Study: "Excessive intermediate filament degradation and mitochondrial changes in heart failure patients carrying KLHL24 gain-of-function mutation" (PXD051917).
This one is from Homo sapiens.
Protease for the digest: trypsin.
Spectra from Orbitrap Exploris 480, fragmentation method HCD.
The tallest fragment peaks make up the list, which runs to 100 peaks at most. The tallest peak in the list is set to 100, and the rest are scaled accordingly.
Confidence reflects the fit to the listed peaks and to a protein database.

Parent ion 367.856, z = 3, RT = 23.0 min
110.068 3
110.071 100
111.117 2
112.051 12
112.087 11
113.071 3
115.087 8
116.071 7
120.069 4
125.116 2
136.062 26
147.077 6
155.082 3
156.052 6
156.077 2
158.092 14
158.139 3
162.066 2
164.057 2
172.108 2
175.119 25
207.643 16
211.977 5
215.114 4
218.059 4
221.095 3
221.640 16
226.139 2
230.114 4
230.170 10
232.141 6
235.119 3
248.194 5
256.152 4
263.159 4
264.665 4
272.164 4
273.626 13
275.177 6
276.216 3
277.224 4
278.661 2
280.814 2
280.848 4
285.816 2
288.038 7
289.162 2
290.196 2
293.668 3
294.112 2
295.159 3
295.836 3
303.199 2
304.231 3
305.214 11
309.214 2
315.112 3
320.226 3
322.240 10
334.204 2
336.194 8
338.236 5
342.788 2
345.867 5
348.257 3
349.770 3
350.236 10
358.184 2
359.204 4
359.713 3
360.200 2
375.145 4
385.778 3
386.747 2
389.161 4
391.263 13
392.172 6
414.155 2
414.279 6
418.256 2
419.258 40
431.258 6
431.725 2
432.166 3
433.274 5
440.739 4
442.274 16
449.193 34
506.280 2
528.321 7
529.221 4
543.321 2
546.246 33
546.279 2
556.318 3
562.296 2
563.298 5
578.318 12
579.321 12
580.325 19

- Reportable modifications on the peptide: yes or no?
  Yes, record a TMTpro tag on the N-terminus and carbamidomethylation on C5.

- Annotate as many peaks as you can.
  - 175.119: y(1) +R
- 232.141: y(2) +G
- 392.172: y(3) +C[Carbamidomethyl]
- 449.193: y(4) +G
- 546.246: y(5) +P
- 273.626: y(5) 2+
- 419.258: b(1) +[TMTpro]-N
- 556.318: b(2) +H
- 278.661: b(2) 2+
- 158.092: y(1)-NH3
- 215.114: y(2)-NH3
- 375.145: y(3)-NH3
- 432.166: y(4)-NH3
- 529.221: y(5)-NH3
- 391.263: a(1)
- 528.321: a(2)
- 155.082: internal PG
- 218.059: internal GC[Carbamidomethyl]
- 235.119: internal HP
- 315.112: internal PGC[Carbamidomethyl]
- 110.071: H immonium
- 112.087: R-NH3 immonium
- 305.214: whole tag

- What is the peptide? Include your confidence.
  {"[TMTpro]-NHPGC[Carbamidomethyl]GR": "99%"}

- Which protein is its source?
  Probable E3 ubiquitin-protein ligase HERC1 (HERC1, Q15751), residues 2998 to 3004.

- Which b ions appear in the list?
  b1 and b2.